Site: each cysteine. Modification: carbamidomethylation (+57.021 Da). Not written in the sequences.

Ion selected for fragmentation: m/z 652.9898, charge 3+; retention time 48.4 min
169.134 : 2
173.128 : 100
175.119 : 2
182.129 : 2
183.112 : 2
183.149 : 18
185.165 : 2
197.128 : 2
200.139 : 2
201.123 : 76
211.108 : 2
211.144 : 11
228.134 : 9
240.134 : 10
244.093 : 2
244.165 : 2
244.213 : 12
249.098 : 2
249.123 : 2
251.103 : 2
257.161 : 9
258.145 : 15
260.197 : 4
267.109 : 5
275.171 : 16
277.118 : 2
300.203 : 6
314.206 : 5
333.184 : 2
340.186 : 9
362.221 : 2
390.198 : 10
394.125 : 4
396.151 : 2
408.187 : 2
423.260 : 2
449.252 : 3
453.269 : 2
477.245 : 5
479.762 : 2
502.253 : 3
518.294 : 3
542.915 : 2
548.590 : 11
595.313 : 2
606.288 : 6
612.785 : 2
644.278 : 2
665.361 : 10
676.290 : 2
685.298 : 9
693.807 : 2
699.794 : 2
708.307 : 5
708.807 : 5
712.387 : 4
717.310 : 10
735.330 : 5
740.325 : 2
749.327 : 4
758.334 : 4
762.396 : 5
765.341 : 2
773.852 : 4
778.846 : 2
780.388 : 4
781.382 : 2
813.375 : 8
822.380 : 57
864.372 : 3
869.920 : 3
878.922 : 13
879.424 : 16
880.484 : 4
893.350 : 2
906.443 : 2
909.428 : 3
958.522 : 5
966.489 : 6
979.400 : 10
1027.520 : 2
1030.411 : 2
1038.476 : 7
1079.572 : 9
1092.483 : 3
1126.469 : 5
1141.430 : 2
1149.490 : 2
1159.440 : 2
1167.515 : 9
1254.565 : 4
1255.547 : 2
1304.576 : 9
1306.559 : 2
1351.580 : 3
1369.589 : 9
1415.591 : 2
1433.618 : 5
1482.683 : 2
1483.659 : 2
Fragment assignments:
a2+	173.128
b2-H2O+	183.112
internal-IP-CO	183.149
b2+	201.123
internal-IP	211.144
internal-DQ	244.093
internal-EH-H2O	249.098
y2-H2O+	257.161
y2-NH3+	258.145
internal-EH	267.109
y2+	275.171
b3+	314.206
y5++	333.184
internal-PIE	340.186
y3+	390.198
internal-EHE	396.151
internal-IPIE	453.269
internal-PIEH	477.245
y4+	518.294
y13+++	548.590
internal-PIEHE	606.288
y10-NH3++	644.278
y5+	665.361
y11-H2O++	708.307
y11-H2O++ M+1	708.807
y11++	717.310
internal-PIEHEE	735.330
y12-NH3++	765.341
y12++	773.852
y6+	780.388
y13-H2O++	813.375
y13++	822.380
y14-H2O++	869.920
y14++	878.922
y14++ M+1	879.424
y7+	909.428
y8+	1038.476
y9+	1167.515
y10+	1304.576
y11+	1433.618
Match: TVIPIEHEEEDFKDQK
Conf.: confident, 99%
Mods: none; Chemical formula: C86H133N21O31; Precursor mass error: -0.0 ppm; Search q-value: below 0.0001; From protein: proteasome endopeptidase complex (EHI_148040, C4LSX4); Organism: Entamoeba histolytica; Precursor neutral mass: 1955.948 Da; Residues the ladder does not order: T1-V2, Q15-K16

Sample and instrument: Origin (species): Entamoeba histolytica HM-1:IMSS. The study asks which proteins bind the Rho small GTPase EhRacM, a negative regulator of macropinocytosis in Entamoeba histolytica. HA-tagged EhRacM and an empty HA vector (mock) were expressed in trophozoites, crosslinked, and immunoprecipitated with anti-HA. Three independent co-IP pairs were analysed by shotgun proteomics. The sample: strain: HM-1:IMSS; material: trophozoites; genotype: empty vector (pEhEx-HA mock); treatment: DSP crosslinking; medium: BIS medium; extract: anti-HA co-immunoprecipitation eluate. Proteolytic enzyme: trypsin. MS instrument: Orbitrap Fusion Lumos.